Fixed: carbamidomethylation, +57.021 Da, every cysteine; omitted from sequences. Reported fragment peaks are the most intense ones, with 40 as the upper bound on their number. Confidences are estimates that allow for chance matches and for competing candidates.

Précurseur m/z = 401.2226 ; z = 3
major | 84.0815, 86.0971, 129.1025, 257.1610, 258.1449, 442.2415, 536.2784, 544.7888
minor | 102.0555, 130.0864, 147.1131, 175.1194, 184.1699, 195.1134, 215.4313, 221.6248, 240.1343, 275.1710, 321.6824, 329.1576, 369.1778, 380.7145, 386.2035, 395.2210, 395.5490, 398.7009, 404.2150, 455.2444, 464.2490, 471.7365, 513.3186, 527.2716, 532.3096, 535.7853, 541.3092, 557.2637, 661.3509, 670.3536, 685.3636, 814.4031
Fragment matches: K-NH3 immonium = 84.0815, L/I immonium = 86.0971, E immonium = 102.0555, y1-H2O = 129.1025, y1-NH3 = 130.0864, y1 = 147.1131, b4(2+) = 221.6248, y2-H2O = 257.1610, y2-NH3 = 258.1449, y2 = 275.1710, int. GRD = 329.1576, y6(2+) = 380.7145, y3-H2O = 386.2035, prec-H2O(3+) = 395.2210, prec-NH3(3+) = 395.5490, y3 = 404.2150, b4 = 442.2415, b8-H2O(2+) = 455.2444, b8(2+) = 464.2490, a5 = 513.3186, y4 = 532.3096, y9-H2O(2+) = 535.7853, y9-NH3(2+) = 536.2784, b5 = 541.3092, y9(2+) = 544.7888, y5 = 661.3509, b6 = 670.3536
Likeliest peptide: IGRDVEKEQK - high
Mods: none; Theoretical neutral mass: 1200.6463 Da; Precursor mass error: -0.2 ppm; Explained intensity: 84%; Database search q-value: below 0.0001; Observed mass: 1200.646 Da

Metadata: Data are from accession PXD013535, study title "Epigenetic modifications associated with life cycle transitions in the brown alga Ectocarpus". The sample analysed here came from Ectocarpus siliculosus. Experimental condition: strain: Ec32; material: histones from isolated nuclei; extract: acid-extracted histones, SDS-PAGE gel band, protease digest. For digestion, trypsin was used. MS2 spectra: HCD, acquired on Q Exactive HF-X.